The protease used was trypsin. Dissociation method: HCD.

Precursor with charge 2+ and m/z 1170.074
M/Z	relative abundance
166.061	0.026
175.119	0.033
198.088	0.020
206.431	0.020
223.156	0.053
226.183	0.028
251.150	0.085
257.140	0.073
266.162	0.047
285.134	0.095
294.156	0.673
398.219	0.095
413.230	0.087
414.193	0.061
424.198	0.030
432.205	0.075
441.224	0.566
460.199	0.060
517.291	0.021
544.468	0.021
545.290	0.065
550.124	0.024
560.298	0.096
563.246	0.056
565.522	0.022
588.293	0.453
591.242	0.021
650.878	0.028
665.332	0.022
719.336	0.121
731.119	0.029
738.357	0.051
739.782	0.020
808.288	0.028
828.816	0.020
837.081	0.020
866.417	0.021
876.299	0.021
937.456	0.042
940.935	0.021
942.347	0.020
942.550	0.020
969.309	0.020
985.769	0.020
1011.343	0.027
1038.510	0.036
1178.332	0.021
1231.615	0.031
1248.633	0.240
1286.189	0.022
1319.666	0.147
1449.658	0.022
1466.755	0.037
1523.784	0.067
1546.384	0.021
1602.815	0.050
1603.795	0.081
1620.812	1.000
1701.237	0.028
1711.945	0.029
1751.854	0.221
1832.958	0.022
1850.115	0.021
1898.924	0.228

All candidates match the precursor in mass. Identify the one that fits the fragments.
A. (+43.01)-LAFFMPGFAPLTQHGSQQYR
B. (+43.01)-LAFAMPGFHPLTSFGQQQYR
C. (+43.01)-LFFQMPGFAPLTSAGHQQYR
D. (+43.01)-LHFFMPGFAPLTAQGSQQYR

Option D. b and y ions that find a matching peak: 3 for A, 2 for B, 2 for C and 15 for D.

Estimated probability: 99%
Interpreted peaks:
175.119	y1
257.140	internal HF-CO
266.162	a2
285.134	internal HF
294.156	b2
413.230	a3
432.205	internal HFF
441.224	b3
560.298	a4
563.246	internal HFFM
588.293	b4
719.336	b5
738.357	y6
866.417	y7
937.456	y8
1038.510	y9
1231.615	y11-NH3
1248.633	y11
1319.666	y12
1466.755	y13
1602.815	y15-H2O
1603.795	y15-NH3
1620.812	y15
1751.854	y16
1898.924	y17